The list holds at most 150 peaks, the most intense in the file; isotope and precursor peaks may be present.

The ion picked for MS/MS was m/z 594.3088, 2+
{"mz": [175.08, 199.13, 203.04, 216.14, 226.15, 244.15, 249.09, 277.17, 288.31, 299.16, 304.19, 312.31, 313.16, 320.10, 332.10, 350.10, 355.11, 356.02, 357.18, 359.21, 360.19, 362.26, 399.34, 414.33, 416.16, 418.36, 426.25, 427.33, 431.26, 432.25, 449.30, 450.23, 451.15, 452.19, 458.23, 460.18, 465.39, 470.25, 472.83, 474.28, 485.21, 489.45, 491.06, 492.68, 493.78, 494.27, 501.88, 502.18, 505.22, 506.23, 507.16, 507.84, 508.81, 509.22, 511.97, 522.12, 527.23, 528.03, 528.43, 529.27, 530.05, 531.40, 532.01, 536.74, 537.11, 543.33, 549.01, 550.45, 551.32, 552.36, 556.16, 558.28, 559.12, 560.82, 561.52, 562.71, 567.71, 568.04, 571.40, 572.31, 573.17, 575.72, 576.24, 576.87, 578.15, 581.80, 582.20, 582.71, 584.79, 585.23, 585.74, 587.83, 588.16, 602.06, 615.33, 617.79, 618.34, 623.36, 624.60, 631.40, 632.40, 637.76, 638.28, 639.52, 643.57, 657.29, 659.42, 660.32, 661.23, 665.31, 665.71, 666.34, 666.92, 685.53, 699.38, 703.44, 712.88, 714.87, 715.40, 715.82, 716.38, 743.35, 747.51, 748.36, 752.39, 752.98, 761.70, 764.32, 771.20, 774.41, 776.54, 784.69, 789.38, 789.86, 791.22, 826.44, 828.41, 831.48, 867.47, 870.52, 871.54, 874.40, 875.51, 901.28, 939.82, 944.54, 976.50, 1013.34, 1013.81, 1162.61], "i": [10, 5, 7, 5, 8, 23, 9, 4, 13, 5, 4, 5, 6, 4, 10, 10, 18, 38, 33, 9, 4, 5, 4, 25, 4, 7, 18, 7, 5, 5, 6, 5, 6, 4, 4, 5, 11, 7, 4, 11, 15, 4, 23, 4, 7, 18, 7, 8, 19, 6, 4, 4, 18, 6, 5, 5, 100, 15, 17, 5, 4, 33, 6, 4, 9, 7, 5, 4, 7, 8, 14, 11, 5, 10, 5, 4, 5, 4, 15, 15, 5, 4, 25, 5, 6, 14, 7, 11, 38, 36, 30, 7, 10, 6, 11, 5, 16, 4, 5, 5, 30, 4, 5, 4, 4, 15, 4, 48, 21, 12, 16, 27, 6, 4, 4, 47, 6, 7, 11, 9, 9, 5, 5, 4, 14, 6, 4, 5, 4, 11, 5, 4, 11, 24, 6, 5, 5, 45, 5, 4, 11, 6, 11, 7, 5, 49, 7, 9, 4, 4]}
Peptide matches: {"NELQATGWLR": "99%"}
Calculated mass: 1186.6095 Da
Precursor error: -5.4 ppm
Explained intensity: 21%
Cleavages seen: 8 of 9
From protein: Uncharacterized protein (AB1Y20_011128, A0AB34ILZ4)
Protein positions: 604-613
Organism: Prymnesium parvum
Observed mass: 1186.603 Da
Identified fragments: 175.08 -> y1, 288.31 -> y2, 474.28 -> y3, 531.40 -> y4, 632.40 -> y5, 703.44 -> y6, 831.48 -> y7, 944.54 -> y8, 244.15 -> b2, 485.21 -> b4, 657.29 -> b6, 615.33 -> y5-NH3, 226.15 -> b2-H2O, 216.14 -> a2, 585.23 -> parent-H2O 2+

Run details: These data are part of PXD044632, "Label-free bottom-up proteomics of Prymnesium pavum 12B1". The sample was obtained from Prymnesium parvum. Sample conditions: strain: 12B1; material: lyophilized cell pellet; extract: tryptic peptides (urea/SDS lysate). For digestion, trypsin was used. The instrument in this experiment was Orbitrap Fusion; ions were fragmented by CID. The fragment scans are low resolution (about ±0.5 m/z).